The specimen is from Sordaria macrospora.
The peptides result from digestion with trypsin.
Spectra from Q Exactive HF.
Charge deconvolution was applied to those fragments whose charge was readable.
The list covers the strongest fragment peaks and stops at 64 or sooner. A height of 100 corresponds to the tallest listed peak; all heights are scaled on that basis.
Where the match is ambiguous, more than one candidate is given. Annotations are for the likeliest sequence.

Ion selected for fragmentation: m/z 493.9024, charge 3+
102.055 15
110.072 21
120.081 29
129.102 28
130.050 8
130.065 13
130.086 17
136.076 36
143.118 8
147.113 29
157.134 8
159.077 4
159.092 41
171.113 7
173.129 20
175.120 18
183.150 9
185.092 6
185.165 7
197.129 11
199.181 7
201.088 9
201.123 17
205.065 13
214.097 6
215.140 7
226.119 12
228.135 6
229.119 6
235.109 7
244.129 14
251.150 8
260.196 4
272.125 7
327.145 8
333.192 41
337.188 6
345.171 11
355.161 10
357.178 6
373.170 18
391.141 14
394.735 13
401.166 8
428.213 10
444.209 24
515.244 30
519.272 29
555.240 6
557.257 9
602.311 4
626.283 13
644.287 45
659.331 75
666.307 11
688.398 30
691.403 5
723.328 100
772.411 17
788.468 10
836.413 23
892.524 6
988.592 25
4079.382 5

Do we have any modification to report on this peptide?
Yes, it has oxidation on M9.

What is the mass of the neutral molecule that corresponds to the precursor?
M = (m/z − 1.00728) × 3 = 1478.685 Da.

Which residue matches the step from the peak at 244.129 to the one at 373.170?
They sit 129.041 apart, and that matches glutamate (E) (residue mass 129.043).

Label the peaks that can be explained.
147.113 y1 | 333.192 y2 | 519.272 y3 | 666.307 y4 | 723.328 y5 | 836.413 y6 | 244.129 b2 | 373.170 b3 | 444.209 b4 | 515.244 b5 | 644.287 b6 | 129.102 y1-18 | 130.086 y1-17 | 602.311 y4-64 | 659.331 y5-64 | 772.411 y6-64 | 226.119 b2-18 | 355.161 b3-18 | 214.097 b4-17^2+ | 626.283 b6-18 | 143.118 int(IG-28) | 171.113 int(IG) | 201.088 int(EA) | 205.065 int(GM[+15.9949]) | 272.125 int(EAA) | 391.141 int(GM[+15.9949]W) | 401.166 int(EAAE) | 102.055 immonium E | 159.092 immonium W

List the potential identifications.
{"DKEAAEIGM[+15.9949]WWK": 0.99}

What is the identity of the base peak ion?
Assignment for m/z 723.328: y5, i.e. the last 5 residues (GMWWK), charge 1+.

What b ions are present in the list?
b2, b3, b4, b5 and b6.

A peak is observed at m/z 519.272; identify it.
The peak at m/z 519.272 comes from y3, that is, the last 3 residues (WWK), charge 1+.